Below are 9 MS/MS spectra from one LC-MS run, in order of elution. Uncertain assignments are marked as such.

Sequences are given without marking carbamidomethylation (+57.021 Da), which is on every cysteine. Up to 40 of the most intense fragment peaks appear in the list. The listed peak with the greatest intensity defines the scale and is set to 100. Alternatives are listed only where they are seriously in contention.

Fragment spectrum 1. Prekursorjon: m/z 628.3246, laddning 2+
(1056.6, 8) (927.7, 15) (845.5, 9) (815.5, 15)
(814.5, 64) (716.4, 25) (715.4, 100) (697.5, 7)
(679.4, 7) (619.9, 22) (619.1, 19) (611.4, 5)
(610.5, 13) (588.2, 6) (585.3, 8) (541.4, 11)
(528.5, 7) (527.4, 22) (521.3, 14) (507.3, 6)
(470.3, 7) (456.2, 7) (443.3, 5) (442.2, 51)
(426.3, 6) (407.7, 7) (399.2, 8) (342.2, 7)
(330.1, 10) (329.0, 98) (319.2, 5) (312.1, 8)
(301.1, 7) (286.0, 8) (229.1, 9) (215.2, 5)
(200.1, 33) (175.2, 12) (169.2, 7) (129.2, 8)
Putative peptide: (carb)-GVELVSTGGTHR
Assignment confidence: fairly high
Explained peaks:
- 175.2: y1 +R
- 312.1: y2 +H
- 470.3: y4 +GT
- 527.4: y5 +G
- 715.4: y7 +ST
- 814.5: y8 +V
- 407.7: y8++
- 927.7: y9 +L
- 1056.6: y10 +E
- 200.1: b2 +(carb)-GV
- 329.0: b3 +E
- 442.2: b4 +L
- 541.4: b5 +V
- 697.5: y7-H2O
- 301.1: a3
- 610.5: b6-H2O or y6-H2O
- 619.1: prec-H2O++
- 443.3: b4 isotope
- 528.5: y5 isotope
- 716.4: y7 isotope
- 815.5: y8 isotope

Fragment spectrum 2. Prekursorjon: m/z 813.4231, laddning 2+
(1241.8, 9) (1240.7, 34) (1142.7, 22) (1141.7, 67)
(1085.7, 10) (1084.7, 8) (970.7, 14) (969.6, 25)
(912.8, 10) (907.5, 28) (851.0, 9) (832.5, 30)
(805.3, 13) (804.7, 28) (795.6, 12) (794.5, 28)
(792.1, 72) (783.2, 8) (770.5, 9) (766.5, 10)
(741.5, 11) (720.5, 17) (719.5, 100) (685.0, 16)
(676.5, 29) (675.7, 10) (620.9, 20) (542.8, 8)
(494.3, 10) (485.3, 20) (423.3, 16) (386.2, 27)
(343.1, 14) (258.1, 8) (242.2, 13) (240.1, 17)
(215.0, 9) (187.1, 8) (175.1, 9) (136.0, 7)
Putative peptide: (carb)-TIQVGDHLPQATFR
Assignment confidence: fairly high
Explained peaks:
- 175.1: y1 +R
- 423.3: y3 +TF
- 494.3: y4 +A
- 719.5: y6 +PQ
- 832.5: y7 +L
- 969.6: y8 +H
- 1084.7: y9 +D
- 542.8: y9++
- 1141.7: y10 +G
- 1240.7: y11 +V
- 620.9: y11++
- 685.0: y12++ +Q
- 741.5: y13++ +I
- 258.1: b2 +(carb)-TI
- 386.2: b3 +Q
- 485.3: b4 +V
- 794.5: b7 +GDH
- 907.5: b8 +L
- 240.1: b2-H2O
- 766.5: a7
- 804.7: prec-H2O++
- 720.5: y6 isotope
- 795.6: b7 isotope
- 970.7: y8 isotope
- 1142.7: y10 isotope
- 1241.8: y11 isotope

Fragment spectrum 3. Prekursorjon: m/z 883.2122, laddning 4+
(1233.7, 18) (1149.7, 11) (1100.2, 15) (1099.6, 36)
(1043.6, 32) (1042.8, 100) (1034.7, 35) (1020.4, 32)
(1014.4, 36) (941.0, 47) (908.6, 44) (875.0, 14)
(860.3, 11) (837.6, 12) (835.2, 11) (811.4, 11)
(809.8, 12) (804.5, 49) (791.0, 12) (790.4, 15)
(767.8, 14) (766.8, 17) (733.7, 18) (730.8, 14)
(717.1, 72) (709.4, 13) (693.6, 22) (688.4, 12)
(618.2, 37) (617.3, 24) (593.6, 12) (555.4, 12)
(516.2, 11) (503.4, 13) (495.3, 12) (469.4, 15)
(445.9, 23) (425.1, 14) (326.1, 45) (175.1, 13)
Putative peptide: HVPYAGPSVPVEVLGFN(deam)GTPDAGDRVIVVPNEAR
Assignment confidence: medium
Explained peaks:
- 175.1: y1 +R
- 804.5: y15++
- 941.0: y18++ +N(deam)GT
- 1014.4: y19++ +F
- 1042.8: y20++ +G
- 1099.6: y21++ +L
- 733.7: y21+++
- 809.8: y23+++ +EV
- 908.6: b9
- 503.4: b10++ +P
- 1233.7: b12 +VE
- 617.3: b12++

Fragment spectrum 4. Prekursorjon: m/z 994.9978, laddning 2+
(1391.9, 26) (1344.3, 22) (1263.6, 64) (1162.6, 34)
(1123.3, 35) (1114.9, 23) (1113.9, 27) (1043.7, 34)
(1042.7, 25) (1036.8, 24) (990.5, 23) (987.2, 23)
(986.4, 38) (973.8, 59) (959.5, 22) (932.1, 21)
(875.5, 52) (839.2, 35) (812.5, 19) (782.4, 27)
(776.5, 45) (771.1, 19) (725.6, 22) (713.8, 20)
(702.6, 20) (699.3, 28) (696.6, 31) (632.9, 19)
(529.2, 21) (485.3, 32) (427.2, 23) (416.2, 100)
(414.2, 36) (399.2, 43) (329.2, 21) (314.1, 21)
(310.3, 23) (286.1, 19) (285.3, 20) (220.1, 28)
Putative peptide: (carb)-IQEALKTATDVPLACCR
Assignment confidence: fairly high
Explained peaks:
- 776.5: y6
- 875.5: y7 +V
- 990.5: y8 +D
- 1162.6: y10 +AT
- 1263.6: y11 +T
- 1391.9: y12 +K
- 696.6: y12++
- 285.3: b2 +(carb)-IQ
- 414.2: b3 +E
- 485.3: b4 +A
- 986.4: prec-H2O++

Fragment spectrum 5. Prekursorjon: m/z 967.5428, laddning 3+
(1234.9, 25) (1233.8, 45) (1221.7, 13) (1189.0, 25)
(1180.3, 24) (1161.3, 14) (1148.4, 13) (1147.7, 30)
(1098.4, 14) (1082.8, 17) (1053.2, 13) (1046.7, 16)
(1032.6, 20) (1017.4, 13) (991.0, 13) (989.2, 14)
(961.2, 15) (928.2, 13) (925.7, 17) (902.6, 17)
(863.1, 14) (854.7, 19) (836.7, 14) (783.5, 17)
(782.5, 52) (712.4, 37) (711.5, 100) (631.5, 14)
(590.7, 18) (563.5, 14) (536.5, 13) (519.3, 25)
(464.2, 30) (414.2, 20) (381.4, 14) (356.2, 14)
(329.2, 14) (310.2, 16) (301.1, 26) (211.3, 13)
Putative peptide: (carb)-SLGYVAQNRPGPAITVPLVAAAPTVPAAR
Assignment confidence: very low
Explained peaks:
- 414.2: y4
- 711.5: y7 +PTV
- 356.2: y7++
- 782.5: y8 +A
- 1233.8: y13
- 301.1: b3 +(carb)-SLG
- 464.2: b4 +Y
- 563.5: b5 +V
- 1032.6: b9
- 989.2: b19++
- 712.4: y7 isotope
- 783.5: y8 isotope
- 1234.9: y13 isotope

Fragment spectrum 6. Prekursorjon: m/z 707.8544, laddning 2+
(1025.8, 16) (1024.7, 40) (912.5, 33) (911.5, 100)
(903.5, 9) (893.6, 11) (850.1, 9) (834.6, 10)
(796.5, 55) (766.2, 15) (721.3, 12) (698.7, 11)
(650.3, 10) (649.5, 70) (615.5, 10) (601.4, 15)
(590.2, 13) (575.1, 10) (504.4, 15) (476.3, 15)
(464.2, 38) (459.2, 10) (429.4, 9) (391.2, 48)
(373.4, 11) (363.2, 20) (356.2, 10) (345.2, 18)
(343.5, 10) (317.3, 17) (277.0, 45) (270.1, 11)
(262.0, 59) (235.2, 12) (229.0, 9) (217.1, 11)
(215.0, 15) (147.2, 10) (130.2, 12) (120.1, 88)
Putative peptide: GGFELN(deam)FGQFGLK
Assignment confidence: high
Explained peaks:
- 147.2: y1 +K
- 317.3: y3 +GL
- 464.2: y4 +F
- 649.5: y6 +GQ
- 796.5: y7 +F
- 911.5: y8 +N(deam)
- 1024.7: y9 +L
- 262.0: b3 +GGF
- 391.2: b4 +E
- 504.4: b5 +L
- 766.2: b7 +N(deam)F
- 373.4: b4-H2O
- 601.4: b6-H2O
- 363.2: a4
- 476.3: a5
- 698.7: prec-H2O++
- 120.1: immonium F
- 650.3: y6 isotope
- 912.5: y8 isotope
- 1025.8: y9 isotope

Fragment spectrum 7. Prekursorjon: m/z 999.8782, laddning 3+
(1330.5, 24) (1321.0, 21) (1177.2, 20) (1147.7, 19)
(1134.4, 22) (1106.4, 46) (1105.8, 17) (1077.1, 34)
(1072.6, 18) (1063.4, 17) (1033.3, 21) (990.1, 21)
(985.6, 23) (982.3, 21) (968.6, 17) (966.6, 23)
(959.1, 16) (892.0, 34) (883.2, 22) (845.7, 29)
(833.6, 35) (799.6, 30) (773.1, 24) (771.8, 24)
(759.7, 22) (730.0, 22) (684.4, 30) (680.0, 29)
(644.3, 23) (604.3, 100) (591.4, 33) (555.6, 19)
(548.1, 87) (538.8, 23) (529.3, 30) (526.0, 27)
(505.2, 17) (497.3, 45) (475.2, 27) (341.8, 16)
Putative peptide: (carb)-RGTLIAGSHGTLLPTFVETGTPDLVFVR
Assignment confidence: very low
Explained peaks:
- 845.7: y7
- 1321.0: y25++
- 497.3: b10++
- 548.1: b11++ +T
- 604.3: b12++ +L
- 833.6: b16++
- 883.2: b17++ +V
- 1077.1: b21++
- 985.6: y9-H2O
- 684.4: a7
- 799.6: b8 or y23-H2O+++

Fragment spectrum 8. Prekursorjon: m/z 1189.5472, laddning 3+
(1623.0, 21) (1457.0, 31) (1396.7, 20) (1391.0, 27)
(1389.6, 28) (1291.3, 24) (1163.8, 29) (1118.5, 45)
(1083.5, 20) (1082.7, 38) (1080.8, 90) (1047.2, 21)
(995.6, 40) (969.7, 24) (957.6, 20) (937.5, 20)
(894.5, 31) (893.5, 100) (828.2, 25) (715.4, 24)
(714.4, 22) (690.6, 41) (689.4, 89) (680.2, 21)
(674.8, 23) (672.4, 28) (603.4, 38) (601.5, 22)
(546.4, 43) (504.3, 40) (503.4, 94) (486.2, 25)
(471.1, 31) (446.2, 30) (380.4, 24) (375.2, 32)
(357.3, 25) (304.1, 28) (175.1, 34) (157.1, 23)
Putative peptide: QAGCALIGGETAEM(ox)PGLYDGSDYDLAGFSVGAAER selected as M+2
Assignment confidence: fairly high
Explained peaks:
- 175.1: y1 +R
- 304.1: y2 +E
- 375.2: y3 +A
- 446.2: y4 +A
- 503.4: y5 +G
- 689.4: y7 +SV
- 893.5: y9 +GF
- 1080.8: y21++
- 601.5: b6
- 714.4: b7 +I
- 957.6: b10 +GGE
- 157.1: y1-H2O
- 357.3: y3-H2O
- 486.2: y5-NH3
- 672.4: y7-NH3
- 471.1: b5-NH3
- 995.6: b20-H2O++
- 828.2: b9 or b17-H2O++
- 504.3: y5 isotope
- 690.6: y7 isotope
- 894.5: y9 isotope

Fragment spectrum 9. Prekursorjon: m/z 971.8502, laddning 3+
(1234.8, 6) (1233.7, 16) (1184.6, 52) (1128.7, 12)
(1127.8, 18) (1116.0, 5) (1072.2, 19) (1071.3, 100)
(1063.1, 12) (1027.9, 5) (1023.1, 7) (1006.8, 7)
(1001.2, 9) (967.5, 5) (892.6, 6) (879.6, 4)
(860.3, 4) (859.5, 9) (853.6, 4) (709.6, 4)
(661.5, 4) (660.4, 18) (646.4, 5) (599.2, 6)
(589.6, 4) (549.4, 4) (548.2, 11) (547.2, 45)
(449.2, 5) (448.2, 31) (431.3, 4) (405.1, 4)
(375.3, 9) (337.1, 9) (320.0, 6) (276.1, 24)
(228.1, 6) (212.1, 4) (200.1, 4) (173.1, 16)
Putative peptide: (carb)-EFQVLLPANELEDRLNTELSNIKGK
Assignment confidence: low
Explained peaks:
- 646.4: y6
- 1071.3: y19++
- 1127.8: y20++ +L
- 1233.7: y22++ +VL
- 173.1: b1 +(carb)-E
- 320.0: b2 +F
- 448.2: b3 +Q
- 547.2: b4 +V
- 660.4: b5 +L
- 1184.6: b10
- 859.5: y23-H2O+++
- 449.2: b3 isotope
- 548.2: b4 isotope
- 661.5: b5 isotope

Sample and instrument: In terms of species, the sample is from Methylorubrum extorquens PA1. Conditions of this sample: strain: PA1; material: bacterial cells. Protease used: trypsin. Tandem mass spectra were obtained on Orbitrap Fusion by means of HCD fragmentation. MS2 resolution: low (0.5 m/z tolerance).